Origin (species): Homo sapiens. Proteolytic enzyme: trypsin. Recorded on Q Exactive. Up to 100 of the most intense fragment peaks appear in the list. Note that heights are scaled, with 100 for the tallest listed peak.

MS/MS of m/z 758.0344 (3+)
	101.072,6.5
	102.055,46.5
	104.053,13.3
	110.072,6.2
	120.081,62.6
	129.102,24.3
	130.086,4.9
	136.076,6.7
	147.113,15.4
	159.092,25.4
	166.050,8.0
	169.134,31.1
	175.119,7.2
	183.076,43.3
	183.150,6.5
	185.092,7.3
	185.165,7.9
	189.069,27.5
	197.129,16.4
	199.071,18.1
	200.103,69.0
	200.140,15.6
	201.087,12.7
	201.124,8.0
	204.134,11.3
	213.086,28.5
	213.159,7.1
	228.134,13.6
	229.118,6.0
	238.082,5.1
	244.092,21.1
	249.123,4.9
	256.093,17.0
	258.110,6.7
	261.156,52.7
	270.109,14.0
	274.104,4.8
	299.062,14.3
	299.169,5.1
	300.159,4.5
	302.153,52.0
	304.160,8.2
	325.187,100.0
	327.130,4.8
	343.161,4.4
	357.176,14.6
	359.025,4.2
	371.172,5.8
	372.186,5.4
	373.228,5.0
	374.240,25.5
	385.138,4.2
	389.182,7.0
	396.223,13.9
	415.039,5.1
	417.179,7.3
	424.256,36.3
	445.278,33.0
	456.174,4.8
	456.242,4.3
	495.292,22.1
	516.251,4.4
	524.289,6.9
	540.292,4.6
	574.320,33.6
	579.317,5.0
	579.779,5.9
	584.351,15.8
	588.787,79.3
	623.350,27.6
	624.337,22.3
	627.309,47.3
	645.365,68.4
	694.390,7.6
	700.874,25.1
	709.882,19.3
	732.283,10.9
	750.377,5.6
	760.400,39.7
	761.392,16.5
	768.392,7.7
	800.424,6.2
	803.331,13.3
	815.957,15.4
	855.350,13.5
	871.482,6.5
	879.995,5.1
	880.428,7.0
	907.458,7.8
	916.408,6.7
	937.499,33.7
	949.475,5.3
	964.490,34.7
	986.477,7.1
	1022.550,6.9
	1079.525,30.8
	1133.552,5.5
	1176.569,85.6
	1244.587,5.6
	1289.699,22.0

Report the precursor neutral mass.
A neutral mass of 2271.081 Da follows from (m/z − 1.00728) × 3.

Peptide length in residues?
Residues: 22.

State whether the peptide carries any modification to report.
No, none.

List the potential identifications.
AQPVQVAEGSEPDGFWEALGGK - 0.99

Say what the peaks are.
immonium Q at 101.07, immonium E at 102.06, immonium F at 120.08, y1-H2O at 129.10, y1-NH3 at 130.09, y1 at 147.11, immonium W at 159.09, b2-NH3 at 183.08, b2 at 200.10, y2 at 204.13, internal LGG at 228.13, internal EGS-H2O at 256.09, internal AEG at 258.11, y3 at 261.16, internal PDG at 270.11, internal EGS at 274.10, internal QVA at 299.17, internal VAE at 300.16, internal QPV at 325.19, internal VAEG at 357.18, y7-NH3^2 at 372.19, y4 at 374.24, b4 at 396.22, internal PDGF at 417.18, internal PVQV at 424.26, y5 at 445.28, internal PVQVA at 495.29, b5 at 524.29, y6 at 574.32, y11-H2O^2 at 579.78, y11^2 at 588.79, b6 at 623.35, internal PVQVAE at 624.34, b7 at 694.39, y7 at 760.40, b10-H2O at 949.48, y9 at 964.49, y10 at 1079.53, y11 at 1176.57